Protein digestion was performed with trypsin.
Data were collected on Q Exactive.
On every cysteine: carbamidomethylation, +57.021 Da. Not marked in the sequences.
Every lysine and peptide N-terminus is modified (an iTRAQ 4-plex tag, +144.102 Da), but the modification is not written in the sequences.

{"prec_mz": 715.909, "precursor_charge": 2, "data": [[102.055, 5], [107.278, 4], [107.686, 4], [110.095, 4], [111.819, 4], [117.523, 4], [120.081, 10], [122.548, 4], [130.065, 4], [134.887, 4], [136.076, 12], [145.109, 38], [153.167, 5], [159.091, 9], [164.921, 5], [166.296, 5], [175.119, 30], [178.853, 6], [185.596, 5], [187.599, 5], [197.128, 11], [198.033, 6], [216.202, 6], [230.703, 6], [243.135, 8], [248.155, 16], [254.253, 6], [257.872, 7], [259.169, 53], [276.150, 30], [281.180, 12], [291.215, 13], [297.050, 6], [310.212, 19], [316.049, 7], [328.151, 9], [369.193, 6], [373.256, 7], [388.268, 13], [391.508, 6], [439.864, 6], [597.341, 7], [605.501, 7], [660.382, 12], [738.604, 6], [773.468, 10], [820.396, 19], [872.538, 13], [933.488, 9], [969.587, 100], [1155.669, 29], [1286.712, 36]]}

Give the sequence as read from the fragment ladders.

Precursor at m/z 715.909 and 2+, hence neutral mass 1429.803 Da.

y series, C-terminal residue first, counted from water plus a proton (19.018):
y1 175.119: +156.101 = R
y3 373.256: +198.137 = maybe V + V
y5 660.382: +287.126 = a gap that may be M + R, or T + W (this step gives no order)
y6 773.468: +113.086 = L/I
y7 872.538: +99.070 = V
y8 969.587: +97.049 = P
y9 1155.669: +186.082 = W
Mass difference, last y ion to MH+: 275.14 = M with the terminal +144.10

Partial sequence: MWPVL{287.126}{198.137}R. Leu and Ile weigh the same, so both are written L.

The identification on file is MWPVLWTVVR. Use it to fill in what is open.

287.126 = WT (calculated 287.127)
198.137 = VV (calculated 198.137)
The whole peptide comes to 1429.803 Da, against 1429.803 measured.

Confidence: almost certain
Annotated peaks: 175.119 [y1], 373.256 [y3], 660.382 [y5], 773.468 [y6], 872.538 [y7], 969.587 [y8], 1155.669 [y9], 276.150 [b1], 248.155 [a1], 310.212 [internal PVL], 597.341 [internal PVLWT], 159.091 [immonium W], 145.109 [whole tag]